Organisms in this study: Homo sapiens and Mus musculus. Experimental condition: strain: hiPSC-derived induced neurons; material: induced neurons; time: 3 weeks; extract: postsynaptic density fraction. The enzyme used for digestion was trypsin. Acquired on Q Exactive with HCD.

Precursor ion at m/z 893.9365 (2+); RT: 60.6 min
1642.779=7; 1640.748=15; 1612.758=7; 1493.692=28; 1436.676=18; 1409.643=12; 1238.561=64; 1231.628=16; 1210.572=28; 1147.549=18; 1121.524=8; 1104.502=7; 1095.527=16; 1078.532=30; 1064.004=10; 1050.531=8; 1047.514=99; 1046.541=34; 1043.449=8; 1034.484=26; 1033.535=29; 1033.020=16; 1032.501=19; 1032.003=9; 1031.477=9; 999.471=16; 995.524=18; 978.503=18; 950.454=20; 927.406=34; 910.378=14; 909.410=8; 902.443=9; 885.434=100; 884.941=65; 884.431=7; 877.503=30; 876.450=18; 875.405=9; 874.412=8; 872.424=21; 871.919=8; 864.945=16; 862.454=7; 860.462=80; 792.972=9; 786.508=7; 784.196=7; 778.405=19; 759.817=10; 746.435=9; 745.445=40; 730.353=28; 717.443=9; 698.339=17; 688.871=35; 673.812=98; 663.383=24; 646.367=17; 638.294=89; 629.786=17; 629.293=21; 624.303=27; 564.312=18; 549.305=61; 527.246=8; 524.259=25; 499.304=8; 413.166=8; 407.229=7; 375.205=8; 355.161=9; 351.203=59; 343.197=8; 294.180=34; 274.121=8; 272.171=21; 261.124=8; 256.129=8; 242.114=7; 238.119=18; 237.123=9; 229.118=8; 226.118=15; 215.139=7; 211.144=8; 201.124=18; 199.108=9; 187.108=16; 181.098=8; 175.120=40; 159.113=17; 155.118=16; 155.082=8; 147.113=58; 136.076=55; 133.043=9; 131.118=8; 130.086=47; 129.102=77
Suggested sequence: RTIQFVDW[Dioxidation]C[Carbamidomethyl]PTGFK
Est. probability: 90%
Precursor error: +4.3 ppm | Matched intensity: 37% | Cleavages seen: 9 of 13 | Order not shown by the fragments: R1-Q4, P10-T11
Annotation:
860.462	b7+
129.102	y1-H2O+
884.941	prec-H2O++
1238.561	b9+
549.305	y5+
351.203	y3+
147.113	y1+
130.086	y1-NH3+
745.445	b6+
294.180	y2+
927.406	y7+
1078.532	b8+
1493.692	b12+
1210.572	a9+
238.119	int. PTG-H2O
1436.676	b11+
646.367	b5+
1640.748	b13+
910.378	y7-NH3+
717.443	a6+
133.043	C(cam) immonium
343.197	int. TIQ
499.304	b4+
375.205	int. QFV
1050.531	a8+
256.129	int. PTG
1612.758	y13-H2O+